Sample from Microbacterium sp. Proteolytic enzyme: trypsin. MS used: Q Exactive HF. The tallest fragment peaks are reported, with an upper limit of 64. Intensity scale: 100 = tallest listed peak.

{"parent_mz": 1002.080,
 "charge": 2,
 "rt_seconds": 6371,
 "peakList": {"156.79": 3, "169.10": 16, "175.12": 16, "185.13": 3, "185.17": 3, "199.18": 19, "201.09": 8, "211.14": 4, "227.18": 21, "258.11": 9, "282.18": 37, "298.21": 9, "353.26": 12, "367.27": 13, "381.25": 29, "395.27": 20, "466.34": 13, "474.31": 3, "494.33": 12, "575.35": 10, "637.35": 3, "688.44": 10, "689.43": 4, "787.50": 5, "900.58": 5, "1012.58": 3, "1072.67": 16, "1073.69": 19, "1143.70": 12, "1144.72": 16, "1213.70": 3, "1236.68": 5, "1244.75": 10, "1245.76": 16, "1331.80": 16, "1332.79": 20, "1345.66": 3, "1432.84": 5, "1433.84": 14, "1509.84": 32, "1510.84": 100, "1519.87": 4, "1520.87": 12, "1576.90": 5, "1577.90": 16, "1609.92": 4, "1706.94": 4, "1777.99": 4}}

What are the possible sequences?
LLAEGSTSTAATLVITSLVR (strong)

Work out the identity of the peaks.
175.12: y(1), 474.31: y(4), 575.35: y(5), 688.44: y(6), 787.50: y(7), 900.58: y(8), 1072.67: y(10), 1143.70: y(11), 1244.75: y(12), 1331.80: y(13), 1432.84: y(14), 1519.87: y(15), 1576.90: y(16), 227.18: b(2), 298.21: b(3), 199.18: a(2), 258.11: int. AEG, 1073.69: y(10) isotope, 1332.79: y(13) isotope

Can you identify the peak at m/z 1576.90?
The peak at m/z 1576.90 comes from y(16), that is, the last 16 residues (GSTSTAATLVITSLVR), charge 1+.

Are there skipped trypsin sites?
Zero missed sites.

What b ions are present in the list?
b2 and b3.

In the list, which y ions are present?
y1, y4, y5, y6, y7, y8, y10, y11, y12, y13, y14, y15 and y16.